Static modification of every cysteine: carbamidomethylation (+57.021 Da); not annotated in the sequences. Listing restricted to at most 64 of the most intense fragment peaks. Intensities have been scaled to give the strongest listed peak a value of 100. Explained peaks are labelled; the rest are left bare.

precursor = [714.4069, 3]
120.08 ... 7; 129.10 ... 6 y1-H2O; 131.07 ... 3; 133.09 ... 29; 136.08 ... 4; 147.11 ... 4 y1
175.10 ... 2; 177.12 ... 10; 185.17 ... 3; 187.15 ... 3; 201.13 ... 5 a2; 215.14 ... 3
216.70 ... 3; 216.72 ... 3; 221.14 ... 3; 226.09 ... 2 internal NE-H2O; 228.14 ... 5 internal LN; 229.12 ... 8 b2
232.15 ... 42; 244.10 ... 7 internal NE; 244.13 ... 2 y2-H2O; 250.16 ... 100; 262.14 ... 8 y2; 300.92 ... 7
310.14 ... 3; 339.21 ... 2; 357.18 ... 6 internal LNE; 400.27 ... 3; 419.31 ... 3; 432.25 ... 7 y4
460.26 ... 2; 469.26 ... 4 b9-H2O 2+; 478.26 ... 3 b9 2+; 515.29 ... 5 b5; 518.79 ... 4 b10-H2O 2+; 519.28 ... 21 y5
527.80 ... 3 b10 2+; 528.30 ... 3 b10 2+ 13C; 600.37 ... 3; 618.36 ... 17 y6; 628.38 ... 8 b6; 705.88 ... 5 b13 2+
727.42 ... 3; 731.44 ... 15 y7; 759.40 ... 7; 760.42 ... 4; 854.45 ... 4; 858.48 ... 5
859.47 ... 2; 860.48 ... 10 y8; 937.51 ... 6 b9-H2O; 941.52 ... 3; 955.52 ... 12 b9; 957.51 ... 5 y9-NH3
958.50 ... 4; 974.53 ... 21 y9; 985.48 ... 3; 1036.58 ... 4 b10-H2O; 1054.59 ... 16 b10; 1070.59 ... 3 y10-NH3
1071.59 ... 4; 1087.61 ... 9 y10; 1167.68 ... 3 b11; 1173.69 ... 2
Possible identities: {"IDGTKLPETVLNELVSGIDK": "99%"}
Modified residues: none
Theoretical neutral mass: 2140.1627 Da
Share of listed intensity explained: 46%
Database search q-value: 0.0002
Source protein: YhaN AAA domain-containing protein (CKN69_08470, A0A7Z8CYC6)
Protein's organism: Carnobacterium divergens
Measured neutral mass: 2140.199 Da

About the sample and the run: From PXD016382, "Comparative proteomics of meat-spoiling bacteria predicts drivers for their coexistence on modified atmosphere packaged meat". Sample conditions: material: bacterial cells; medium: meat simulation medium; time: exponential growth phase. The proteins had been digested by trypsin. The instrument was Q Exactive HF-X, and the fragmentation method was HCD.